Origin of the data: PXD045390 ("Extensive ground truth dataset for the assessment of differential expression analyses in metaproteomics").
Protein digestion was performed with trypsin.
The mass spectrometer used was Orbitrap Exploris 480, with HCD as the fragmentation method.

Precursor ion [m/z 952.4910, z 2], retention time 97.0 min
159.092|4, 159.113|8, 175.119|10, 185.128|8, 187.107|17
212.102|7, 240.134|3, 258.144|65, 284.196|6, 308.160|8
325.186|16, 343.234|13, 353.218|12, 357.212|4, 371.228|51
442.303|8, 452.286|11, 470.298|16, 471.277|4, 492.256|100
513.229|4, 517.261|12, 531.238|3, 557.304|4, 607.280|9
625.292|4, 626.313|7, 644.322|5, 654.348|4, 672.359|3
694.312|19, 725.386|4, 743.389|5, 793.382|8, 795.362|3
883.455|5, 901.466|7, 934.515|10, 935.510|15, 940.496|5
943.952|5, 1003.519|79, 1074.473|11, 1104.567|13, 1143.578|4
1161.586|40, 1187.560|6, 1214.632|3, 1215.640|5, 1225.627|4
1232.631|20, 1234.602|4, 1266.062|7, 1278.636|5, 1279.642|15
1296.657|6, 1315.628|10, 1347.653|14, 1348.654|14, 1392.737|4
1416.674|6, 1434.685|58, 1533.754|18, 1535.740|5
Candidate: SVALVSDAGTPLVSDPGYR
P(correct): 0.99
Calculated mass: 1902.9687 Da
Precursor error: -0.7 ppm
Explained intensity: 76%
Observed mass: 1902.967 Da
Marked peaks: 159.113 [a2], 175.119 [y1], 185.128 [internal-AL], 187.107 [b2], 240.134 [b3-H2O], 258.144 [b3], 284.196 [internal-VAL], 343.234 [a4], 353.218 [b4-H2O], 371.228 [b4], 442.303 [a5], 452.286 [b5-H2O], 470.298 [b5], 492.256 [y4], 607.280 [y5], 654.348 [b7-H2O], 672.359 [b7], 694.312 [y6], 725.386 [b8-H2O], 743.389 [b8], 793.382 [y7], 883.455 [b10-H2O], 901.466 [b10], 1003.519 [y9], 1104.567 [y10], 1143.578 [y11-H2O], 1161.586 [y11], 1232.631 [y12], 1347.653 [y13], 1348.654 [y13 isotope], 1416.674 [y14-H2O], 1434.685 [y14], 1533.754 [y15]